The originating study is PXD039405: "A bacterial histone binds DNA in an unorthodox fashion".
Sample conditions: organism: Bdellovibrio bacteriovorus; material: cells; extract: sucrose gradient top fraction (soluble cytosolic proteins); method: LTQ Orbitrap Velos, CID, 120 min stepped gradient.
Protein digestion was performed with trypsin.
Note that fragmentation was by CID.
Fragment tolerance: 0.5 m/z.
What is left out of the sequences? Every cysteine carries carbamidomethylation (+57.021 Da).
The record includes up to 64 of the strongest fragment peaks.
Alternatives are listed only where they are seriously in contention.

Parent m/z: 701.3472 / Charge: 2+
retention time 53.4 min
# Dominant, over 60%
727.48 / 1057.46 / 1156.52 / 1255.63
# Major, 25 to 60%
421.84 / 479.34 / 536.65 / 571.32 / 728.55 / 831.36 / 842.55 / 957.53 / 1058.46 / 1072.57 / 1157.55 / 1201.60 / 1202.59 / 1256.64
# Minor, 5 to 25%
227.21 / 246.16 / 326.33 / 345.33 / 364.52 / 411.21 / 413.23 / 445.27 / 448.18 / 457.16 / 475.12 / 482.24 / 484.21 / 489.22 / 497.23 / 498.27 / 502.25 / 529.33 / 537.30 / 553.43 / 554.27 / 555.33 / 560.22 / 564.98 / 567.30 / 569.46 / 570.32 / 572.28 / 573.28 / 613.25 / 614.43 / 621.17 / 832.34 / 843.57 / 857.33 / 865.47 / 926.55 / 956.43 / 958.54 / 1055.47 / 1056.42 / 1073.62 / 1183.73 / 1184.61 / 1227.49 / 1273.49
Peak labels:
- y(2), 246.16
- y(3), 345.33
- y(5), 571.32
- y(6), 727.48
- y(6)^2, 364.52
- y(7), 842.55
- y(7)^2, 421.84
- y(8), 957.53
- y(8)^2, 479.34
- y(9), 1072.57
- y(10), 1201.60
- b(4), 445.27
- b(5), 560.22
- b(7), 831.36
- b(9), 1057.46
- b(9)^2, 529.33
- b(10), 1156.52
- b(11), 1255.63
- y(5)-18, 553.43
- y(5)-17, 554.27
- y(5) isotope, 572.28
- y(6) isotope, 728.55
- b(7) isotope, 832.34
- y(7) isotope, 843.57
- y(8) isotope, 958.54
- b(9) isotope, 1058.46
- y(9) isotope, 1073.62
- b(10) isotope, 1157.55
- y(10) isotope, 1202.59
- b(11) isotope, 1256.64
Shortlist:
  SIEDDDRPEVVK (very high, 99%)
PTMs: none; Error: +1.1 ppm; Matched intensity: 70%; Protein: Type I restriction enzyme endonuclease subunit (hsdR, Q6MH63); Position in protein: 632-643; Species: Bdellovibrio bacteriovorus; Precursor neutral mass: 1400.680 Da